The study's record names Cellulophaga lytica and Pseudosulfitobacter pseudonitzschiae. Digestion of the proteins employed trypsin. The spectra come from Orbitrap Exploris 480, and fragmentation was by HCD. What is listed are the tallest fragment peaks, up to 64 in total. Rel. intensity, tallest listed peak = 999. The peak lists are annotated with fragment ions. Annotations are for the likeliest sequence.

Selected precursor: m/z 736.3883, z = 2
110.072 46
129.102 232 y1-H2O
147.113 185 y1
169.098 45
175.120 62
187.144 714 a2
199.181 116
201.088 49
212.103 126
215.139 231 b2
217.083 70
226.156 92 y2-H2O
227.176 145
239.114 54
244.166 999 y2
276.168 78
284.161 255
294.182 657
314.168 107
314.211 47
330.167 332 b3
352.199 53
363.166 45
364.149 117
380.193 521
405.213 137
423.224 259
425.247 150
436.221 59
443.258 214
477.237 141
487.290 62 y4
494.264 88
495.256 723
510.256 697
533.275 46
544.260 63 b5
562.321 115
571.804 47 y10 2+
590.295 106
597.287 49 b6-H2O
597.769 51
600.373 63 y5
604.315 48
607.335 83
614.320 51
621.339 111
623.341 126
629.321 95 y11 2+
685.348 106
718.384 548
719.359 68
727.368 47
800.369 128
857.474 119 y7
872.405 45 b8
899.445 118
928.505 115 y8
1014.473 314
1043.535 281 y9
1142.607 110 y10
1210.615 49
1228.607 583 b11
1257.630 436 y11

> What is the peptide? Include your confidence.
TIDVDAEQIKDPK
Match probability: 0.99
Not ruled out: none

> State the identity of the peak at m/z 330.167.
Identity of m/z 330.167: b3 - the first 3 residues (TID), charge 1+.

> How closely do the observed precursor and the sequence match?
Compared with the calculated m/z (736.3856), the error amounts to +3.7 ppm.

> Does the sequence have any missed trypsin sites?
Total missed: 1 (after K10).

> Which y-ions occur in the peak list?
y1, y2, y4, y5, y7, y8, y9, y10 and y11.